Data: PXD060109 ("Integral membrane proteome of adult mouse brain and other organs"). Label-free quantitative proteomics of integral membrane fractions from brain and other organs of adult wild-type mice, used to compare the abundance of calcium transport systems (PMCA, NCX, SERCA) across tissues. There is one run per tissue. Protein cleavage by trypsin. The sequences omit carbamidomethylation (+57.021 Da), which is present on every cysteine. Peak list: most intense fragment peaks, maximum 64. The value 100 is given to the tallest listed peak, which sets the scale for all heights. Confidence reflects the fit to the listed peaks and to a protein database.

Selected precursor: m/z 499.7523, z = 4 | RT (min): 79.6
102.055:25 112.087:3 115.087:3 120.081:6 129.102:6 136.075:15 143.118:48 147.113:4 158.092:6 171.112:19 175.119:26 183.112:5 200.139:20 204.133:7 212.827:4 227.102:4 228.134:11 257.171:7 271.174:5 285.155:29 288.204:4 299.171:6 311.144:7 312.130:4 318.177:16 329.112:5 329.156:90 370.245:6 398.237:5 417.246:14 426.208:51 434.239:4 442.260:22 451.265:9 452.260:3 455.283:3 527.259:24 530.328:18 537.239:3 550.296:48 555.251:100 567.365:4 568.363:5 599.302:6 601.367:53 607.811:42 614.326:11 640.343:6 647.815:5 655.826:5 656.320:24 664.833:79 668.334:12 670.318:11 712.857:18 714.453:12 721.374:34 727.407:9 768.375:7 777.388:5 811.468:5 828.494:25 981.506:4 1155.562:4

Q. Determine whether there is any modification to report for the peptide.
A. No modifications to list.

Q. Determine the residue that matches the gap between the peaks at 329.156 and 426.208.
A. The peaks are 97.052 apart, matching proline (P) with residue mass 97.053.

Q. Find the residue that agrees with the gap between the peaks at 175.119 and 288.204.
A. The residue matching the gap of 113.085 is leucine or isoleucine (L/I), residue mass 113.084.

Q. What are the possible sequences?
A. RGDPELNDTDRIYYLR - confident, 99%

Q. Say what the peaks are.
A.
y1 175.119
y2 288.204
y3 451.265
y4 614.326
y5 727.407
y6++ 442.260
y8++ 550.296
y9++ 607.811
y10++ 664.833
y11++ 721.374
b3 329.156
b4 426.208
b5 555.251
b6 668.334
y1-NH3 158.092
y2-NH3 271.174
y3-NH3 434.239
y7-NH3 981.506
y9-NH3++ 599.302
y10-H2O++ 655.826
y10-NH3++ 656.320
y11-NH3++ 712.857
y12-NH3++ 777.388
b3-H2O 311.144
b3-NH3 312.130
b5-H2O 537.239
a5 527.259
a6 640.343
LN-CO internal 200.139
PE internal 227.102
LN internal 228.134
imm E 102.055
imm R-NH3 112.087
imm Y 136.075
Likely also present: GINIALVNGK, 2+, precursor 499.80. Ions: y1 147.113, b2 171.112, y2 204.133, b3 285.155, y3 318.177, b4 398.237, y4 417.246, y5 530.328, y6 601.367, y7 714.453, y8 828.494